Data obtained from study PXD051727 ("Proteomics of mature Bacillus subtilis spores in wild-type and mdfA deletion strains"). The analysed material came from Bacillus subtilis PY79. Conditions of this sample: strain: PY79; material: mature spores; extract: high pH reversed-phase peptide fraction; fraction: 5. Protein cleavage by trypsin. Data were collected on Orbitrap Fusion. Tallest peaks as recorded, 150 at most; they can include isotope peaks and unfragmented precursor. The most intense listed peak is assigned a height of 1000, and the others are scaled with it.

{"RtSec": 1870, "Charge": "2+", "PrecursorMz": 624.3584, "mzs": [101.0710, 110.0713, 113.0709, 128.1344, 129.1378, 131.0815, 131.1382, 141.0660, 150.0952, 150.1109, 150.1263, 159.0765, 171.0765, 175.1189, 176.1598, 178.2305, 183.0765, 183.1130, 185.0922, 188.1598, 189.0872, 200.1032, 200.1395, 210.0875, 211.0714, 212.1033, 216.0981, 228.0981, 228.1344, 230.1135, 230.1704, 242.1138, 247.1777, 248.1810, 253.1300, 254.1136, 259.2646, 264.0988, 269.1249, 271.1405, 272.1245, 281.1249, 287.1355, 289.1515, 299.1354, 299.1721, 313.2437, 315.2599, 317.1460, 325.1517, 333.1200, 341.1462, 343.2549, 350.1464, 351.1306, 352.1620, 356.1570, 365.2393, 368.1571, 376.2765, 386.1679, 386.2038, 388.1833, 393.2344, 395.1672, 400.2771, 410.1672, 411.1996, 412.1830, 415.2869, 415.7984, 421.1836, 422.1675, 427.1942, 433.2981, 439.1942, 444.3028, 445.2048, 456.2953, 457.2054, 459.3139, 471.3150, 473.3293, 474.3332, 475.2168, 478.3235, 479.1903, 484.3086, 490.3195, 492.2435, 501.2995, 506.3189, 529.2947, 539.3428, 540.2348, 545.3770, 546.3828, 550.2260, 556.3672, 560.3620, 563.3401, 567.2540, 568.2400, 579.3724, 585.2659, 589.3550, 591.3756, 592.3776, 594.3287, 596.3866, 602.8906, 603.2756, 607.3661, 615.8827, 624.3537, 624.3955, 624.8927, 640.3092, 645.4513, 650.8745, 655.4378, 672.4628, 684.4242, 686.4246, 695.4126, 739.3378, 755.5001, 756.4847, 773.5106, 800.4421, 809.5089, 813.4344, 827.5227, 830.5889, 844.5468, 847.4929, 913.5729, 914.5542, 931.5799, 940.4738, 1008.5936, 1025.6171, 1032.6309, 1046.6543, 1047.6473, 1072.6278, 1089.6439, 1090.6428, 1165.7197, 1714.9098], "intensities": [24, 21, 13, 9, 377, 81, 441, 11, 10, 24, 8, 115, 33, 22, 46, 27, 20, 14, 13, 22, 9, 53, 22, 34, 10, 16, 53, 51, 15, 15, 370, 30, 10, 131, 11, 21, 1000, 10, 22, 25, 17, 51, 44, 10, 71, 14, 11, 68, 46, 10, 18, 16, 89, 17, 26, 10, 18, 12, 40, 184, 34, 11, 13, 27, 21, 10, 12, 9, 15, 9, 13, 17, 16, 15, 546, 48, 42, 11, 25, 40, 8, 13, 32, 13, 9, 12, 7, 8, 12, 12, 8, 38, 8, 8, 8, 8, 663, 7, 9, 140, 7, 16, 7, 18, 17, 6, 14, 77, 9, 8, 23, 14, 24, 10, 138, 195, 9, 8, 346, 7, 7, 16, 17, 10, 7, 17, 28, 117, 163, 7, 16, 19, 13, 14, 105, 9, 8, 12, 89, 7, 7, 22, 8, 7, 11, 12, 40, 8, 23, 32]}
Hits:
1. SAGTSAQVLGK[+229.1629] | near certain
Modified residues: a TMT 6/10/11-plex tag on K11
Elemental formula: C50[13C]4H95N14[15N]O18
Calculated monoisotopic mass: 1246.7084 Da
Matched intensity: 54%
Bonds covered: 9 of 10
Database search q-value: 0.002
Source protein: Large ribosomal subunit protein uL2 (rplB, P42919)
Protein positions: 157-167
Observed mass: 1246.702 Da
Order not shown by the fragments: S1-A2
Peaks accounted for: {"546.38": "y3", "433.30": "y2", "131.14": "reporter ion", "129.14": "reporter ion", "230.17": "intact tag", "645.45": "y4", "376.28": "y1", "773.51": "y5", "756.48": "y5-17", "159.08": "b2", "844.55": "y6", "931.58": "y7", "299.14": "b4-18", "200.10": "internal AQ", "216.10": "b3", "317.15": "b4", "287.14": "internal SAQ", "1089.64": "y9", "457.21": "b6-18", "386.17": "b5-18", "171.08": "internal TS-18", "101.07": "imm(Q)", "269.12": "internal SAQ-18", "200.14": "internal QV-28", "585.27": "b7-18", "212.10": "internal AGT-18", "228.13": "internal QV", "230.11": "internal AGT", "299.17": "internal AQV", "603.28": "b7", "388.18": "internal TSAQ", "827.52": "y6-17", "914.55": "y7-17", "1072.63": "y9-17", "386.20": "internal SAQV", "141.07": "b2-18", "289.15": "a4", "128.13": "reporter ion", "415.29": "y2-18", "189.09": "internal TS", "475.22": "b6", "913.57": "y7-18", "1090.64": "y9 iso1", "1032.63": "y8"}